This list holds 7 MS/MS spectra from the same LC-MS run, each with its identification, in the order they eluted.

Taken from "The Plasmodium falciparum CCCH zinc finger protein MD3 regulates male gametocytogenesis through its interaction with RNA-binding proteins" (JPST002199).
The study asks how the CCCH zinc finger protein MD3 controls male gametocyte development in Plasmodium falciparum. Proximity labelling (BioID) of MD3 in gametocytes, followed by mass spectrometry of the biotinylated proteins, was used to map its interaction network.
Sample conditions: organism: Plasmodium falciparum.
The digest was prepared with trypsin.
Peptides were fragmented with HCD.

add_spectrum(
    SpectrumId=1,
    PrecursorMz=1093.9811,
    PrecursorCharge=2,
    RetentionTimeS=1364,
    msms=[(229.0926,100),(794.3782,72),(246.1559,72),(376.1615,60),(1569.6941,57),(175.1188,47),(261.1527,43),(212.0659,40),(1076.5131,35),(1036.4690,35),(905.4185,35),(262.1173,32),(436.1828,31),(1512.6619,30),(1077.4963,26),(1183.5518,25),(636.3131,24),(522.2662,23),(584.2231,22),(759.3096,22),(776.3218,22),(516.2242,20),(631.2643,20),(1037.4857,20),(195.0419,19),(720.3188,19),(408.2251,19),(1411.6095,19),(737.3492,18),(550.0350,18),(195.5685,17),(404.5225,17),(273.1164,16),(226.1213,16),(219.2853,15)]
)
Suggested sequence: NNFNQGTNNFNQGTNNFNK, 99%
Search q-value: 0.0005; Measured neutral mass: 2185.948 Da; Stretches of unproven order: N4-Q5, N11-Q12, N18-K19
Annotated peaks:
| m/z | ion |
|---|---|
| 261.1527 | y2 |
| 408.2251 | y3 |
| 522.2662 | y4 |
| 636.3131 | y5 |
| 737.3492 | y6 |
| 794.3782 | y7 |
| 1036.4690 | y9 |
| 1183.5518 | y10 |
| 1411.6095 | y12 |
| 1512.6619 | y13 |
| 1569.6941 | y14 |
| 229.0926 | b2 |
| 376.1615 | b3 |
| 776.3218 | b7 |
| 720.3188 | y6-NH3 |
| 905.4185 | y8-NH3 |
| 212.0659 | b2-NH3 |
| 759.3096 | b7-NH3 |
| 262.1173 | int. NF |
| 273.1164 | int. GTN |
| 1037.4857 | y9 iso1 |

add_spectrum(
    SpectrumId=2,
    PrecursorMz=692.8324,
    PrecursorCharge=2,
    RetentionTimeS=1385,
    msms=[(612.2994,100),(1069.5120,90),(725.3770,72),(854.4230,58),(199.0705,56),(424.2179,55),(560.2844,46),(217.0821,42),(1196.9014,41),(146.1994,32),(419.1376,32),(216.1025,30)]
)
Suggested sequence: ESVSQEISTGYGK, 99%
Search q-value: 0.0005; Measured neutral mass: 1383.650 Da; Stretches of unproven order: E1-S2, S4-Q5, S8-T9, G10-K13
Annotated peaks:
| m/z | ion |
|---|---|
| 424.2179 | y4 |
| 612.2994 | y6 |
| 725.3770 | y7 |
| 854.4230 | y8 |
| 1069.5120 | y10 |
| 217.0821 | b2 |
| 199.0705 | b2-H2O |

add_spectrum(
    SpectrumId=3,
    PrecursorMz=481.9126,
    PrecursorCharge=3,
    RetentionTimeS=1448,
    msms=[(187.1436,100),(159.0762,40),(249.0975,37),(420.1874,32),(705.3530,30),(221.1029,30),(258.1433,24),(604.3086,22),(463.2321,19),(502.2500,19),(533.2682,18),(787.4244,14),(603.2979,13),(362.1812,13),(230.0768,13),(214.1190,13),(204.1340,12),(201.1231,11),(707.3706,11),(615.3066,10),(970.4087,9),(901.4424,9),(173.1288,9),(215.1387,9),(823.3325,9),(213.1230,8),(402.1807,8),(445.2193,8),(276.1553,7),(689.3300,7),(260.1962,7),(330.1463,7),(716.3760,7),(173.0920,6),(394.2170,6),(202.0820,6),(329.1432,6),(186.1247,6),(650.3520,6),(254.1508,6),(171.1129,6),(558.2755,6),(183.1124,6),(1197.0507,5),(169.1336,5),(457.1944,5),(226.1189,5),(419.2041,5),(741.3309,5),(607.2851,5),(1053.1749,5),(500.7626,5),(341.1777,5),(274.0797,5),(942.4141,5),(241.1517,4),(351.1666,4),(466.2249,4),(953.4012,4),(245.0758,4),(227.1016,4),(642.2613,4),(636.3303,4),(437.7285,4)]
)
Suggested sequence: TLNDVNHENFIK, 99%
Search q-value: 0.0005; Measured neutral mass: 1442.716 Da; Stretches of unproven order: T1-L2, E8-N9, I11-K12
Annotated peaks:
| m/z | ion |
|---|---|
| 260.1962 | y2 |
| 204.1340 | y3 2+ |
| 650.3520 | y5 |
| 787.4244 | y6 |
| 394.2170 | y6 2+ |
| 901.4424 | y7 |
| 500.7626 | y8 2+ |
| 558.2755 | y9 2+ |
| 615.3066 | y10 2+ |
| 215.1387 | b2 |
| 187.1436 | a2 |
| 329.1432 | int. NDV |

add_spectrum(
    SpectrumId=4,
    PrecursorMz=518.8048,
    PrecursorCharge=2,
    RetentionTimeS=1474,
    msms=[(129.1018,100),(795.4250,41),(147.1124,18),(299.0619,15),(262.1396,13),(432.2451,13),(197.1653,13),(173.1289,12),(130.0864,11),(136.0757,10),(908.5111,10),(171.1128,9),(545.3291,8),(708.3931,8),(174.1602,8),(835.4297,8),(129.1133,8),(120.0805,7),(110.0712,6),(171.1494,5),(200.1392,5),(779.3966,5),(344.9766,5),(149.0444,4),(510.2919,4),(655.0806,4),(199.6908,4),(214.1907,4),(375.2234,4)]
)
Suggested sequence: KISYIGLDK, 99%
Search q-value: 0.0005; Measured neutral mass: 1035.595 Da; Stretches of unproven order: none
Annotated peaks:
| m/z | ion |
|---|---|
| 147.1124 | y1 |
| 262.1396 | y2 |
| 375.2234 | y3 |
| 432.2451 | y4 |
| 545.3291 | y5 |
| 708.3931 | y6 |
| 795.4250 | y7 |
| 908.5111 | y8 |
| 129.1018 | y1-H2O |
| 130.0864 | y1-NH3 |
| 214.1907 | a2 |
| 510.2919 | prec-NH3 2+ |
| 136.0757 | imm. Y |

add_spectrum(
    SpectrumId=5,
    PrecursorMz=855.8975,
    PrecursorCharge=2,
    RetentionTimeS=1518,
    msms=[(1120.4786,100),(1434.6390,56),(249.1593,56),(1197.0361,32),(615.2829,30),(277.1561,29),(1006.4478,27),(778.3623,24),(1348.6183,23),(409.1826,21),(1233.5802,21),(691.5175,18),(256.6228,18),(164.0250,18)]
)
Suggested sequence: LYSNINNNYYYNR, 99%
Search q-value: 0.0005; Measured neutral mass: 1709.780 Da; Stretches of unproven order: L1-Y2, S3-N4, Y10-R13
Annotated peaks:
| m/z | ion |
|---|---|
| 615.2829 | y4 |
| 778.3623 | y5 |
| 1006.4478 | y7 |
| 1120.4786 | y8 |
| 1233.5802 | y9 |
| 1434.6390 | y11 |
| 277.1561 | b2 |
| 249.1593 | a2 |

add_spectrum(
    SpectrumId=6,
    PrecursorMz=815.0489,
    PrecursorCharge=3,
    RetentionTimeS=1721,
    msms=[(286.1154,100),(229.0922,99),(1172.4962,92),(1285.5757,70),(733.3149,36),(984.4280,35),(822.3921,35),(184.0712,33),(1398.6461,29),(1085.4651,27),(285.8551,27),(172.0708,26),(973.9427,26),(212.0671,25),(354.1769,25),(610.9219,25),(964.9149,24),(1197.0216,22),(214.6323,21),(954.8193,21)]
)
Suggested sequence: NNGLVGNMSGTIISTNHSNNNER, 90%
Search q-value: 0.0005; Measured neutral mass: 2442.125 Da; Stretches of unproven order: L4-M8, S9-T11, N16-H17, S18-R23
Annotated peaks:
| m/z | ion |
|---|---|
| 733.3149 | y6 |
| 984.4280 | y8 |
| 1085.4651 | y9 |
| 1172.4962 | y10 |
| 1285.5757 | y11 |
| 1398.6461 | y12 |
| 822.3921 | y15 2+ |
| 229.0922 | b2 |
| 286.1154 | b3 |
| 964.9149 | y18-NH3 2+ |
| 212.0671 | b2-NH3 |
| 172.0708 | int. NG |

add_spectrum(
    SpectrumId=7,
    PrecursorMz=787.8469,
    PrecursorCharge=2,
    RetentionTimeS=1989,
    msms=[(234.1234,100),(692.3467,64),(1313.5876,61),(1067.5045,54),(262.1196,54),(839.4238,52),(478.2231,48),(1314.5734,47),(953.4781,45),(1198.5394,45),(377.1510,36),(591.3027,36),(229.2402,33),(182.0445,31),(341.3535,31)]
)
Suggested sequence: NFDMNNFTISSER, 99%
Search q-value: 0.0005; Measured neutral mass: 1573.679 Da; Stretches of unproven order: N1-F2, S10-R13
Annotated peaks:
| m/z | ion |
|---|---|
| 478.2231 | y4 |
| 591.3027 | y5 |
| 692.3467 | y6 |
| 839.4238 | y7 |
| 953.4781 | y8 |
| 1067.5045 | y9 |
| 1198.5394 | y10 |
| 1313.5876 | y11 |
| 262.1196 | b2 |
| 377.1510 | b3 |
| 234.1234 | a2 |
| 1314.5734 | y11 iso1 |